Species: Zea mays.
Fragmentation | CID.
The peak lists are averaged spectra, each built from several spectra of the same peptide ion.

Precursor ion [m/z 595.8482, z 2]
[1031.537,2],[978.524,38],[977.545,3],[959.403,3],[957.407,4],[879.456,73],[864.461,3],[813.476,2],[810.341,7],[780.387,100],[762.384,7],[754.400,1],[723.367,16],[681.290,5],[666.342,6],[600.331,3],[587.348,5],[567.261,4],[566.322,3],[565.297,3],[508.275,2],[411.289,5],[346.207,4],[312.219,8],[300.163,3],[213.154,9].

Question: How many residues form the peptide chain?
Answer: Length: 12 residues.

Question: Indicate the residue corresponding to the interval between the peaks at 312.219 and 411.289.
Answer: The separation is 99.070, consistent with valine (V) at residue mass 99.068.

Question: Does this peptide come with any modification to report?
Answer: The answer is no.

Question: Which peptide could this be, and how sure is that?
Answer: VLVVGGTGYIGR
Confidence in the match: 99%

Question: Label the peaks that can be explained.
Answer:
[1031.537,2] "none",[978.524,38] "y_10",[977.545,3] "none",[959.403,3] "none",[957.407,4] "none",[879.456,73] "y_9",[864.461,3] "none",[813.476,2] "none",[810.341,7] "none",[780.387,100] "y_8",[762.384,7] "y_8-H2O",[754.400,1] "none",[723.367,16] "y_7",[681.290,5] "none",[666.342,6] "y_6",[600.331,3] "none",[587.348,5] "none",[567.261,4] "none",[566.322,3] "none",[565.297,3] "y_5",[508.275,2] "y_4",[411.289,5] "b_4",[346.207,4] "none",[312.219,8] "b_3",[300.163,3] "none",[213.154,9] "b_2".

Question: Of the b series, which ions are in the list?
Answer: b2, b3 and b4.

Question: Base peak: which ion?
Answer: The ion y_8 accounts for m/z 780.387: the last 8 residues (GGTGYIGR), charge 1+.

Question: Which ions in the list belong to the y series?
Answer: y4, y5, y6, y7, y8, y9 and y10.